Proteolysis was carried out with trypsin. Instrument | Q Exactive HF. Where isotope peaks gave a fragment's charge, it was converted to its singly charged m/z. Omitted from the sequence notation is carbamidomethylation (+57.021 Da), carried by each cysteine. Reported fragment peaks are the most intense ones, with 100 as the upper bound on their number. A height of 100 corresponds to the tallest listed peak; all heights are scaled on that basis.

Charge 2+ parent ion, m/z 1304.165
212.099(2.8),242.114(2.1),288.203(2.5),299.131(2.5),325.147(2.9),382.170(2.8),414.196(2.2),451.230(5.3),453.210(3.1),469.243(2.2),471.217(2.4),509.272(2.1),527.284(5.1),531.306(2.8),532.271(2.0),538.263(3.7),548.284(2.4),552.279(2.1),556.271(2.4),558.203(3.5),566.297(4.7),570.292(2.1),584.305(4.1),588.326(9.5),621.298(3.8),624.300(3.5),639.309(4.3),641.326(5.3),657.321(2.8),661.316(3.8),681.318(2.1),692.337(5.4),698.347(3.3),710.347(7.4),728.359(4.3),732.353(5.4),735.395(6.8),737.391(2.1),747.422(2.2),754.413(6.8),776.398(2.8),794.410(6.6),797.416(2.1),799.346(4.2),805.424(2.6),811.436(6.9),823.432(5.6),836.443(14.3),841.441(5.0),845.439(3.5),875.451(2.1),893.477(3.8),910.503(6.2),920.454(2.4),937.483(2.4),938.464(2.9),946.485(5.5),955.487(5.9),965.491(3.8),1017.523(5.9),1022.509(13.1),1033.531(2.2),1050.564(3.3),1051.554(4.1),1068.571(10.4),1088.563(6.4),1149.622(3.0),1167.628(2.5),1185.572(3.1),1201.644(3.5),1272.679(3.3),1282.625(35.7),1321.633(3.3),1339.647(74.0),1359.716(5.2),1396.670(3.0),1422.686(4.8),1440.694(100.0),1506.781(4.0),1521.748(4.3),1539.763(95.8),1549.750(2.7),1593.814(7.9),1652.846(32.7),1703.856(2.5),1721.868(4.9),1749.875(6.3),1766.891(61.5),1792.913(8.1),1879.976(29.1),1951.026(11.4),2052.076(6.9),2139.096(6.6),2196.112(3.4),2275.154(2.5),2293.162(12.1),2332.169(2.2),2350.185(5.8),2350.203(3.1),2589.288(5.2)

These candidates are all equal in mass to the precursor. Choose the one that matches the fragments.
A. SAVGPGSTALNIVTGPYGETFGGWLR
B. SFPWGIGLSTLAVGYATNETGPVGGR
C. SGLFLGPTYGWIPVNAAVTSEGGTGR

A, that is, SAVGPGSTALNIVTGPYGETFGGWLR.

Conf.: 99%
Identified fragments: int PGS at 242.11, y(2)+ at 288.20, int PGSTA at 414.20, b(6)-H2O+ at 451.23, b(6)+ at 469.24, int PGSTAL at 527.28, y(4)+ at 531.31, b(7)-H2O+ at 538.26, b(7)+ at 556.27, y(5)+ at 588.33, b(8)-H2O+ at 639.31, b(8)+ at 657.32, b(9)-H2O+ at 710.35, b(9)+ at 728.36, y(6)+ at 735.40, b(10)-H2O+ at 823.43, y(7)+ at 836.44, b(10)+ at 841.44, b(11)-H2O+ at 937.48, b(11)-NH3+ at 938.46, b(11)+ at 955.49, y(8)+ at 965.49, y(19)-H2O++ at 1017.52, y(9)+ at 1022.51, b(12)-H2O+ at 1050.56, b(12)+ at 1068.57, b(13)-H2O+ at 1149.62, y(10)+ at 1185.57, y(11)+ at 1282.63, y(12)-H2O+ at 1321.63, y(12)+ at 1339.65, y(13)-H2O+ at 1422.69, y(13)+ at 1440.69, y(14)-H2O+ at 1521.75, y(14)+ at 1539.76, y(15)+ at 1652.85, y(16)-NH3+ at 1749.88, y(16)+ at 1766.89, y(17)+ at 1879.98, y(18)+ at 1951.03, y(19)+ at 2052.08, y(20)+ at 2139.10, y(21)+ at 2196.11, y(22)-H2O+ at 2275.15, y(22)+ at 2293.16, y(23)-H2O+ at 2332.17, y(23)+ at 2350.19